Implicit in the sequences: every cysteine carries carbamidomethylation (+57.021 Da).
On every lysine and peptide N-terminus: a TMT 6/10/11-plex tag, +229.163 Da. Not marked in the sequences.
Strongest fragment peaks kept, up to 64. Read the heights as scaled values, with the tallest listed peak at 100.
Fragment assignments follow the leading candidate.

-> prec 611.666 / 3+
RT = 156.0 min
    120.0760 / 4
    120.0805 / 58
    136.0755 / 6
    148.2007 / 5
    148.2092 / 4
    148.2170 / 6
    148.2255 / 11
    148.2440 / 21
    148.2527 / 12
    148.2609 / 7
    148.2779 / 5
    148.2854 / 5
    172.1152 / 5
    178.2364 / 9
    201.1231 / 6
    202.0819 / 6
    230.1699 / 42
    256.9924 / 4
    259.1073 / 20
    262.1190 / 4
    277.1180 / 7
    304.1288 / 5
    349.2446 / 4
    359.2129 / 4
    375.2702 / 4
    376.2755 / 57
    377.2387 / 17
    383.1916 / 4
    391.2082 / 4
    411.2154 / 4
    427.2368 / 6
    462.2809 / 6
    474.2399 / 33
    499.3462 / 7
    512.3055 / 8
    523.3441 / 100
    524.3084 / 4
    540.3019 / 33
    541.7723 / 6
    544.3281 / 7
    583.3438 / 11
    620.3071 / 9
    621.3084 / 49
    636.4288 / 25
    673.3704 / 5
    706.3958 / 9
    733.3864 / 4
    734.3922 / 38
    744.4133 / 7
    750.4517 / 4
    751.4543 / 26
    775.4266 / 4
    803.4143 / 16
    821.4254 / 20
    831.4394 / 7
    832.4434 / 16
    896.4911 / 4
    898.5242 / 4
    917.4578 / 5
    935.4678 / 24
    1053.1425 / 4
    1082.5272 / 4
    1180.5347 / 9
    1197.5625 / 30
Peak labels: 376.2755: y1, 523.3441: y2, 636.4288: y3, 751.4543: y4, 898.5242: y5, 359.2129: b1, 474.2399: b2, 621.3084: b3, 734.3922: b4, 821.4254: b5, 935.4678: b6, 1082.5272: b7, 1197.5625: b8, 803.4143: b5-H2O, 917.4578: b6-H2O, 1180.5347: b8-NH3, 706.3958: a4, 201.1231: internal-LS, 202.0819: internal-SN, 262.1190: internal-NF, 120.0805: immonium F, 230.1699: whole tag
First choice: EDFLSNFDIFK (prob. 0.99)
Mods: only the fixed ones; Formula: C81[13C]8H131N15[15N]2O24; Theoretical neutral mass: 1831.9762 Da; Protein match: Sodium-coupled monocarboxylate transporter 1 (SLC5A8, A0ABI7Y6W7); Residues: 559-569; Protein's organism: Felis catus; Observed mass: 1831.976 Da

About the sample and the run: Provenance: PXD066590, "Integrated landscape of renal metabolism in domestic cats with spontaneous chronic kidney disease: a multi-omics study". The biological material was derived from Felis catus. The sample: material: kidney medulla. Digestion of the proteins employed trypsin. The instrument in this experiment was Orbitrap Fusion Lumos.